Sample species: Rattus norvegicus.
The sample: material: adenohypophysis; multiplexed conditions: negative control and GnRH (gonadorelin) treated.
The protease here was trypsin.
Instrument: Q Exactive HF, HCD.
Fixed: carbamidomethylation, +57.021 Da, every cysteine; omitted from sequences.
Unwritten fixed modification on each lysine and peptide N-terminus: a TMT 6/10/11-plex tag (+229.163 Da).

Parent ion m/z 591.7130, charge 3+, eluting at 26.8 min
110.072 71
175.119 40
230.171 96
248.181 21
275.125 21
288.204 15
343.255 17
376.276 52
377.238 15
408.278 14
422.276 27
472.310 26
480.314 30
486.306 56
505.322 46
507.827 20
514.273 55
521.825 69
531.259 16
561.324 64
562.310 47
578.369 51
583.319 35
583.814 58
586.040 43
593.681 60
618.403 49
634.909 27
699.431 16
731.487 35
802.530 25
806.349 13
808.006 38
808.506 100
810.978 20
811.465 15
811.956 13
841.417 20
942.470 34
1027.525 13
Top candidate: KQQQALLEK
Estimated confidence: almost certain
Mods: only the fixed ones
Error: +2.4 ppm
Backbone bonds with an ion: 6 of 8
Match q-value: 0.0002
From protein: Solute carrier family 4 member 1 adaptor protein (Slc4a1ap, A0A8I6A1K0)
Position in protein: 243-251
Annotated peaks:
110.072 71 unassigned
175.119 40 unassigned
230.171 96 cleaved tag
248.181 21 unassigned
275.125 21 unassigned
288.204 15 unassigned
343.255 17 unassigned
376.276 52 y1
377.238 15 unassigned
408.278 14 unassigned
422.276 27 b3(2+)
472.310 26 unassigned
480.314 30 unassigned
486.306 56 b4(2+)
505.322 46 y2
507.827 20 unassigned
514.273 55 unassigned
521.825 69 b5(2+)
531.259 16 unassigned
561.324 64 unassigned
562.310 47 unassigned
578.369 51 b6(2+)
583.319 35 unassigned
583.814 58 unassigned
586.040 43 precursor-NH3(3+)
593.681 60 unassigned
618.403 49 y3
634.909 27 b7(2+)
699.431 16 b8(2+)
731.487 35 y4
802.530 25 y5
806.349 13 unassigned
808.006 38 unassigned
808.506 100 unassigned
810.978 20 unassigned
811.465 15 unassigned
811.956 13 unassigned
841.417 20 unassigned
942.470 34 unassigned
1027.525 13 unassigned